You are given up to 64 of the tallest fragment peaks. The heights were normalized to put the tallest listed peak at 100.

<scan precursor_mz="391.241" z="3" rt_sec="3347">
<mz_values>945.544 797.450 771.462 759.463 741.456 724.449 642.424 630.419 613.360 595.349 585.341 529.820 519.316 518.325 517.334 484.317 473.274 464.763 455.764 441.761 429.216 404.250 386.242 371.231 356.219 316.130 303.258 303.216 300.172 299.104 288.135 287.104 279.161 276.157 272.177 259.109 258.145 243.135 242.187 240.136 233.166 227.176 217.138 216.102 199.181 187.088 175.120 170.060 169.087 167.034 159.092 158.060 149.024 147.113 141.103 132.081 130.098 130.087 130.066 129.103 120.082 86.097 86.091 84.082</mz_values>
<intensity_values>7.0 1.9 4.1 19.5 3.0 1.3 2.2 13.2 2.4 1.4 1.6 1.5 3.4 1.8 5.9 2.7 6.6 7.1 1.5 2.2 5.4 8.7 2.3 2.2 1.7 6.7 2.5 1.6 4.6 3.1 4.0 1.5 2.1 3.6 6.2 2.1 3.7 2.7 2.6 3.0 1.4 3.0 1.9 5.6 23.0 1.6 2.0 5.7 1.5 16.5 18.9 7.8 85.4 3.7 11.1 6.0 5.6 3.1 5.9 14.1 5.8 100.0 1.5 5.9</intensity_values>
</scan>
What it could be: {"IIWELIKEK": 0.99}
PTMs: none
Molecular formula: C57H94N12O14
Explained intensity: 60%
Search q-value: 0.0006
Protein's organism: Homo sapiens
Neutral mass: 1170.701 Da
Order not shown by the fragments: none
Explained peaks: 84.08: immonium K-NH3; 86.10: immonium L/I; 129.10: y1-H2O; 130.07: y2-NH3^2; 130.09: y1-NH3; 147.11: y1; 159.09: immonium W; 199.18: a2; 227.18: b2; 242.19: int(IK); 243.14: int(EL); 258.15: y2-H2O; 272.18: int(IW-CO); 276.16: y2; 288.14: int(WE-CO); 300.17: int(IW); 316.13: int(WE); 356.22: int(ELI); 371.23: y6-H2O^2; 386.24: y3-H2O; 404.25: y3; 429.22: int(IWE); 464.76: y7-NH3^2; 473.27: y7^2; 484.32: int(ELIK); 517.33: y4; 529.82: y8^2; 630.42: y5; 741.46: y6-H2O; 759.46: y6; 945.54: y7

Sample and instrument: Sample from Homo sapiens. Conditions of this sample: strain: U2OS; material: cells (histone gel bands from total extract). Cleavage enzyme: trypsin. Which instrument and fragmentation? Q Exactive HF and HCD.